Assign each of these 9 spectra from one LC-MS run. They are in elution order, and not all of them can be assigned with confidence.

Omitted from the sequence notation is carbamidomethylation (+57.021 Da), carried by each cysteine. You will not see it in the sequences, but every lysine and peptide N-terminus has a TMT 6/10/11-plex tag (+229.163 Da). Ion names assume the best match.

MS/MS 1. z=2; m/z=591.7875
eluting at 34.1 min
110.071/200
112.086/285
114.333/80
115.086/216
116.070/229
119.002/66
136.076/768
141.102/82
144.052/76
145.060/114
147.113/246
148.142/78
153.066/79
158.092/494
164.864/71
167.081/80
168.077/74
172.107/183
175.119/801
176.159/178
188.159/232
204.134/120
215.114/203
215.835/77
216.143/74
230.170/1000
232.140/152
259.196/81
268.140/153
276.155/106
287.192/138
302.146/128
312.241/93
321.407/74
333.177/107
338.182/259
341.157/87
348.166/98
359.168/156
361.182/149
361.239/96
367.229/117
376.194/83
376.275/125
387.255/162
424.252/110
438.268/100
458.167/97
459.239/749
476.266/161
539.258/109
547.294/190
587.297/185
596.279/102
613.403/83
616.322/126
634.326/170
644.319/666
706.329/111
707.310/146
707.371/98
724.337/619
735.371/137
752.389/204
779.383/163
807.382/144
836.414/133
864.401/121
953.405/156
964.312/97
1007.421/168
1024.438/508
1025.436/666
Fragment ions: imm R-NH3 at 112.09, imm Y at 136.08, internal GS at 145.06, y1-NH3 at 158.09, y1 at 175.12, y2-NH3 at 215.11, cleaved tag at 230.17, y2 at 232.14, a1 at 259.20, b1 at 287.19, y3-NH3 at 302.15, y4-NH3 at 359.17, y4 at 376.19, b3 at 459.24, y5 at 539.26, b4 at 587.30, y6 at 596.28, a5 at 616.32, b5 at 644.32, y7-H2O at 706.33, y7-NH3 at 707.31, y7 at 724.34, a6 at 779.38, b6 at 807.38, a7 at 836.41, b7 at 864.40
Rank 1: GGDQGYGSGR
Conf.: very strong
Next best: none
Monoisotopic mass: 1181.5628 Da; Bond coverage: 8 of 9

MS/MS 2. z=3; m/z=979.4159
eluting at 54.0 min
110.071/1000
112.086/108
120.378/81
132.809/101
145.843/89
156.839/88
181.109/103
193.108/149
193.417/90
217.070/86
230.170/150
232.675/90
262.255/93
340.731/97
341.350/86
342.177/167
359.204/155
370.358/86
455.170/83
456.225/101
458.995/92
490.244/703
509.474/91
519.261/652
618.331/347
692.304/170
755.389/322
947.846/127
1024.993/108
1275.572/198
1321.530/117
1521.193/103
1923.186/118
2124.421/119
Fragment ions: imm H at 110.07, imm R-NH3 at 112.09, cleaved tag at 230.17, y3-NH3 at 342.18, y3 at 359.20, internal DAHM at 455.17, b7-H2O++ at 456.23, y4 at 490.24, b3 at 519.26, b4 at 618.33, y6 at 692.30, b5 at 755.39, b11 at 1275.57, y13 at 1321.53
Rank 1: SSDVHSSGSSDAHMDASGPSDSDMPSR at M+1
Conf.: strong
Next best: none
Monoisotopic mass: 2934.2195 Da; Bond coverage: 8 of 26

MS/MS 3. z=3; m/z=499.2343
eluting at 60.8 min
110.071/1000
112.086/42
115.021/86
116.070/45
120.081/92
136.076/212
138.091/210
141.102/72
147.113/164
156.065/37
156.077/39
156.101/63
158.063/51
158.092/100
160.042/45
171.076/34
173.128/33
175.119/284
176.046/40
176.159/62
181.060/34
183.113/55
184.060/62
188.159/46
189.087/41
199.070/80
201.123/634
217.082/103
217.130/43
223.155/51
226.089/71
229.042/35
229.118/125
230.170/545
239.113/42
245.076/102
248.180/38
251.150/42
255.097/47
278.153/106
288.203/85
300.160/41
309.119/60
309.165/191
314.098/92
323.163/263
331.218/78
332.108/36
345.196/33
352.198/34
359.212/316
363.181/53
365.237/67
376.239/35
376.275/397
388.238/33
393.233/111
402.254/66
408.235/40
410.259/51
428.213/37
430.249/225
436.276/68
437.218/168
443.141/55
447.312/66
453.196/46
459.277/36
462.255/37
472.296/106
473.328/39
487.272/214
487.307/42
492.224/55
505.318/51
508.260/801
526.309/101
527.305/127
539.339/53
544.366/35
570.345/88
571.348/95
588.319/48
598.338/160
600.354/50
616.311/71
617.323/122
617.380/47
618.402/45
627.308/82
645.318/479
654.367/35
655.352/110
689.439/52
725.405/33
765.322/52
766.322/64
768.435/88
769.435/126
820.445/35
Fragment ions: imm R-NH3 at 112.09, y1-NH3 at 158.09, y1 at 175.12, cleaved tag at 230.17, a1 at 331.22, b1 at 359.21, y3 at 363.18, a2 at 402.25, b2 at 430.25, y4 at 492.22, b3 at 527.31, a4 at 570.35, a4 isotope at 571.35, b4 at 598.34, y7 at 765.32, y7 isotope at 766.32
Rank 1: EAPAMGSEEGMR at M+2
Conf.: moderate
Next best: none

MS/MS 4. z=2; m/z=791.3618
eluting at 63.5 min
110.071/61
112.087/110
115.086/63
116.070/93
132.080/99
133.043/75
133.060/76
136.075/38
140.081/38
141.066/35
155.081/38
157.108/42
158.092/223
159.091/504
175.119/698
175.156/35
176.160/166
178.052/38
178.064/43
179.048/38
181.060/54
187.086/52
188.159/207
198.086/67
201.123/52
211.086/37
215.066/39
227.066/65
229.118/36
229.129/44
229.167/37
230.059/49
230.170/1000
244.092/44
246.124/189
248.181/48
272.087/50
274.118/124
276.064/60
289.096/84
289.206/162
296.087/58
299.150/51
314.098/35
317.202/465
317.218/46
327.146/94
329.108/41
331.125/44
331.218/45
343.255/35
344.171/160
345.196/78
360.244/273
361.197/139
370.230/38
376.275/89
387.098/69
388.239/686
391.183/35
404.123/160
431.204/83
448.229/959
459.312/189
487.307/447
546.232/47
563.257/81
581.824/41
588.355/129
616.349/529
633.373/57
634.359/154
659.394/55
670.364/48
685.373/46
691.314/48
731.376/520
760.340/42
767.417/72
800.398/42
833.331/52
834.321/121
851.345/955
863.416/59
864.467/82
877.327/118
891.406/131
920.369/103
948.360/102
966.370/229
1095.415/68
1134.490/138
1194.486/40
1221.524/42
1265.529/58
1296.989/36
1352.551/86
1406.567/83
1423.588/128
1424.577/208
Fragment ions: imm H at 110.07, imm R-NH3 at 112.09, y1-H2O at 157.11, y1-NH3 at 158.09, y1 at 175.12, cleaved tag at 230.17, a1 at 289.21, b1 at 317.20, y2 at 331.22, a3 at 459.31, b3 at 487.31, a4 at 588.36, b4 at 616.35, b5 at 731.38, y6-H2O at 833.33, y6-NH3 at 834.32, y6 at 851.35, y7-H2O at 948.36, y7 at 966.37, y8 at 1095.42, y10 at 1265.53
Rank 1: SVAEDTS(ph)DHRR
Conf.: moderate
Next best: SVAEDT(ph)SDHRR [very weak]
The fragments leave the site open.

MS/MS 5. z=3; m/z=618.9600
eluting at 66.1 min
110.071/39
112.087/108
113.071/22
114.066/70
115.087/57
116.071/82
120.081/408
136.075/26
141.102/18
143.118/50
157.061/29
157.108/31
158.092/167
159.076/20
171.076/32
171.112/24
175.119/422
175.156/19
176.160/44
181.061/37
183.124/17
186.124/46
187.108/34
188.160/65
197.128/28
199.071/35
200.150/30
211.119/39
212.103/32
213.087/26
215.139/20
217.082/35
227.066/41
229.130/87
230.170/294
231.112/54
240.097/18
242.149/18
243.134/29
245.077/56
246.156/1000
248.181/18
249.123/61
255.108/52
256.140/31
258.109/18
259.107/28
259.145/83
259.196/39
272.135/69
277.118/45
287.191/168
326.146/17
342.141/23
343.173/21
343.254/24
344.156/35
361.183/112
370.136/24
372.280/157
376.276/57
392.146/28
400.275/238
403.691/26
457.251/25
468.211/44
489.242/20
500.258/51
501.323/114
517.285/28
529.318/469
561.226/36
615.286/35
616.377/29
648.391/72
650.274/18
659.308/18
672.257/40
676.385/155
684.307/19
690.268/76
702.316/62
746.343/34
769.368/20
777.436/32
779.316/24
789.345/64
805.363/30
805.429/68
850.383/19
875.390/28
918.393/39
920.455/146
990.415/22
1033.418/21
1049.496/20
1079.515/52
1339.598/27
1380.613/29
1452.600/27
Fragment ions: imm R-NH3 at 112.09, imm F at 120.08, y1-H2O at 157.11, y1-NH3 at 158.09, y1 at 175.12, internal ES-H2O at 199.07, internal IE-CO at 215.14, internal ES at 217.08, internal ED-H2O at 227.07, y2-NH3 at 229.13, cleaved tag at 230.17, internal IE at 243.13, internal ED at 245.08, y2 at 246.16, internal EF-CO at 249.12, internal EF-H2O at 259.11, y4++ at 259.15, a1 at 259.20, internal DR at 272.14, internal EF at 277.12, b1 at 287.19, y3-H2O at 343.17, y3-NH3 at 344.16, y3 at 361.18, a2 at 372.28, internal FED at 392.15, b2 at 400.28, y7++ at 403.69, y8++ at 468.21, y4-NH3 at 500.26, a3 at 501.32, y4 at 517.29, b3 at 529.32, y5-NH3 at 615.29, a4 at 648.39, b4 at 676.39, y6-NH3 at 702.32, a5 at 777.44, y7-NH3 at 789.35, b12++ at 805.36, b5 at 805.43, y8-NH3 at 918.39, b6 at 920.46, y9-NH3 at 1033.42, b7 at 1049.50
Rank 1: GIEFEDESSDRDAR
Conf.: very strong
Next best: none
Monoisotopic mass: 1853.8594 Da; Bond coverage: 11 of 13

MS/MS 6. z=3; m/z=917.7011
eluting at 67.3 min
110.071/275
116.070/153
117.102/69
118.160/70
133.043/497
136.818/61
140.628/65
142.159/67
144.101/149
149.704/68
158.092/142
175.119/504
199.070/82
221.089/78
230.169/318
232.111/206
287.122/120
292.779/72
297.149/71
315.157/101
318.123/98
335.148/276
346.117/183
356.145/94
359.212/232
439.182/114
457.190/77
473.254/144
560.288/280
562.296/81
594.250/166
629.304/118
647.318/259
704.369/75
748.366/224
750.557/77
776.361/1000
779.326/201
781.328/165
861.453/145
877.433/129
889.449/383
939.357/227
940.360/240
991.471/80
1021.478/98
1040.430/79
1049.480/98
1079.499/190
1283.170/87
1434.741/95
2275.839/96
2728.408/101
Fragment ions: imm C(cam) at 133.04, y1-NH3 at 158.09, y1 at 175.12, cleaved tag at 230.17, y2-NH3 at 318.12, y2 at 335.15, internal CGQ at 346.12, b1 at 359.21, b2 at 473.25, b3 at 560.29, y4 at 594.25, b4-H2O at 629.30, b4 at 647.32, a5 at 748.37, b5 at 776.36, y6 at 779.33, a6 at 861.45, b6 at 889.45, y7 at 939.36, y7 isotope at 940.36, a7 at 1021.48, b7 at 1049.48
Rank 1: ENSSEICSNN(deam)GECVCGQCVCR at M+2
Conf.: moderate
Next best: ENSSEICSN(deam)NGECVCGQCVCR at M+2 [very weak]

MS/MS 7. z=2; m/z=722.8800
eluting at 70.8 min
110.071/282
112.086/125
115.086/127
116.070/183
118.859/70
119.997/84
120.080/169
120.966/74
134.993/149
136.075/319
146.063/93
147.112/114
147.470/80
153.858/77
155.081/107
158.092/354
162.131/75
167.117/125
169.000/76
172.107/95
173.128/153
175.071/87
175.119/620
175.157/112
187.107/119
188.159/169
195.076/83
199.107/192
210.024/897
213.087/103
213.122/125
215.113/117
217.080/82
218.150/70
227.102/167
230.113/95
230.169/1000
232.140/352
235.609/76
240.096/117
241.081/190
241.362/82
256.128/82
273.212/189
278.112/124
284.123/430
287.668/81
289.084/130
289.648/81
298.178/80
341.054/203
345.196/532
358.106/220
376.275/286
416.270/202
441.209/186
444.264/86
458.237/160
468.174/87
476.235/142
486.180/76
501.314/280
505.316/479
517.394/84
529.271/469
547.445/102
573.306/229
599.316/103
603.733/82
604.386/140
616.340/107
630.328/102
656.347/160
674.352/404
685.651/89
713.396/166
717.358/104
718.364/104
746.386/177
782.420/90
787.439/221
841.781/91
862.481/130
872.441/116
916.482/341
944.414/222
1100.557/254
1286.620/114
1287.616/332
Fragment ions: imm R-NH3 at 112.09, y1-NH3 at 158.09, y1 at 175.12, y2-NH3 at 215.11, cleaved tag at 230.17, y2 at 232.14, internal PEG at 284.12, b1 at 345.20, a2 at 416.27, y4-NH3 at 441.21, b2 at 444.26, y4 at 458.24, y5 at 529.27, b3 at 573.31, b4-H2O at 656.35, b4 at 674.35, b5 at 787.44, y8 at 872.44, b6 at 916.48, y10 at 1100.56
Rank 1: DVETLEAPEGR
Conf.: very strong
Next best: none
Monoisotopic mass: 1443.7408 Da; Bond coverage: 9 of 10

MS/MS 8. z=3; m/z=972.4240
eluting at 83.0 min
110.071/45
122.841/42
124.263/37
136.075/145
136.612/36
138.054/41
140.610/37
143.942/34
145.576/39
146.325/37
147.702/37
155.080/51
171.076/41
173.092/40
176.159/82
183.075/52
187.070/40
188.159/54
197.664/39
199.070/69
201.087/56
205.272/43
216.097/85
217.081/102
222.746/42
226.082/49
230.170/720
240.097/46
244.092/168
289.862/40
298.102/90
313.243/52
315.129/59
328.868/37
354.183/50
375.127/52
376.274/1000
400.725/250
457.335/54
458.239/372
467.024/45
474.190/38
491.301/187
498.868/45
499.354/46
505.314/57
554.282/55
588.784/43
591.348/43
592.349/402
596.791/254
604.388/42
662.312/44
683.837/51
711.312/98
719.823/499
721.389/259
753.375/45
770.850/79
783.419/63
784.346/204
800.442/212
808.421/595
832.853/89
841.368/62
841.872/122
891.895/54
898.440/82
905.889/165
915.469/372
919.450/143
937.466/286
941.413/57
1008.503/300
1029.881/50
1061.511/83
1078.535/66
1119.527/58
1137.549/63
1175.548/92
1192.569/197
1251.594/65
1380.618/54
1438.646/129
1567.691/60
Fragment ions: imm Y at 136.08, internal EA-CO at 173.09, internal EA-H2O at 183.08, internal GE at 187.07, internal ES-H2O at 199.07, internal EA at 201.09, internal EN-CO at 216.10, internal ES at 217.08, internal EN-H2O at 226.08, cleaved tag at 230.17, internal EN at 244.09, internal NEA at 315.13, y1 at 376.27, b5++ at 400.73, b6++ at 458.24, y2 at 491.30, b2 at 499.35, y3 at 592.35, y4 at 721.39, b5-NH3 at 783.42, b5 at 800.44, y5 at 808.42, b6-NH3 at 898.44, b6 at 915.47, y6-H2O at 919.45, y6 at 937.47, y7 at 1008.50, y8-H2O at 1119.53, y8 at 1137.55, y9 at 1251.59, y10 at 1380.62
Rank 1: LRGEDDY(ph)NM(ox)DENEAESETDK at M+1
Conf.: weak
Next best: LRGEDDYNM(ox)DENEAES(ph)ETDK at M+1 [very weak]
The fragments leave the site open.

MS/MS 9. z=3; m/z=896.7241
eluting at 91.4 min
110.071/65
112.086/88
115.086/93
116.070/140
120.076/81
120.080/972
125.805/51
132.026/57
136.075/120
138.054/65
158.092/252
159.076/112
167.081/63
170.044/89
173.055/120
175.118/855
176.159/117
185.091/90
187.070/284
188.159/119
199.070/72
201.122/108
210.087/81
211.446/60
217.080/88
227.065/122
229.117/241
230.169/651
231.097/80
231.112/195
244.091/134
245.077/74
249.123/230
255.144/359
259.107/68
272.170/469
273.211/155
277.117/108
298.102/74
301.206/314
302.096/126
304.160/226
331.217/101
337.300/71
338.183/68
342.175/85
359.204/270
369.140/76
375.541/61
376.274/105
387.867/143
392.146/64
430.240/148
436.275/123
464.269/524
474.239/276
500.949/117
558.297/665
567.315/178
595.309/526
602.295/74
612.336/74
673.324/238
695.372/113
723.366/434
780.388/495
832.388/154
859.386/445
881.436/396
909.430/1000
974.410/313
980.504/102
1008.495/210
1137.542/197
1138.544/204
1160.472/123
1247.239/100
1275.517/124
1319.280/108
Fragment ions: imm R-NH3 at 112.09, imm F at 120.08, imm Y at 136.08, y1-NH3 at 158.09, internal AS at 159.08, internal SP-H2O at 167.08, internal DG at 173.06, y1 at 175.12, internal SP at 185.09, internal GE at 187.07, internal EV-CO at 201.12, internal ED-CO at 217.08, internal ED-H2O at 227.07, internal EV at 229.12, cleaved tag at 230.17, internal DGA at 244.09, internal ED at 245.08, internal EF-CO at 249.12, y2-NH3 at 255.14, internal EF-H2O at 259.11, y2 at 272.17, a1 at 273.21, internal EF at 277.12, b1 at 301.21, internal EDG at 302.10, y3-NH3 at 342.18, y3 at 359.20, internal FED at 392.15, y4 at 430.24, a2 at 436.28, b2 at 464.27, y6 at 558.30, a3 at 567.32, b3 at 595.31, y7 at 673.32, a4 at 695.37, b4 at 723.37, b5 at 780.39, y9 at 859.39, a6 at 881.44, b6 at 909.43, y10 at 974.41, a7 at 980.50, b7 at 1008.50, b8 at 1137.54, b8 isotope at 1138.54, y12 at 1160.47
Rank 1: AYMQGEVEFEDGEN(deam)GEDGAASPR
Conf.: very strong
Next best: none
Monoisotopic mass: 2687.1496 Da; Bond coverage: 17 of 22

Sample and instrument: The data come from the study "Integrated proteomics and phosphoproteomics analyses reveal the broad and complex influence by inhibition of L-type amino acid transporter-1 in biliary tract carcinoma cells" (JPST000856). The sample is from Homo sapiens. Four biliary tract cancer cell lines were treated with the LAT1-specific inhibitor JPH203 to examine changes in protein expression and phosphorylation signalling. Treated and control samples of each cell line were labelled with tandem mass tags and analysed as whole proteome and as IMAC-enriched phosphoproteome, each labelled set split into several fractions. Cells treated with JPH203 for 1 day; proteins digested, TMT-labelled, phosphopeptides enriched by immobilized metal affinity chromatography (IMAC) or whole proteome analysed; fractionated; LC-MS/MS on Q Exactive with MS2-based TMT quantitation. The sample: strain: KKU-100; material: biliary tract cancer cells; extract: whole proteome. The proteins had been digested by trypsin. The instrument was Q Exactive.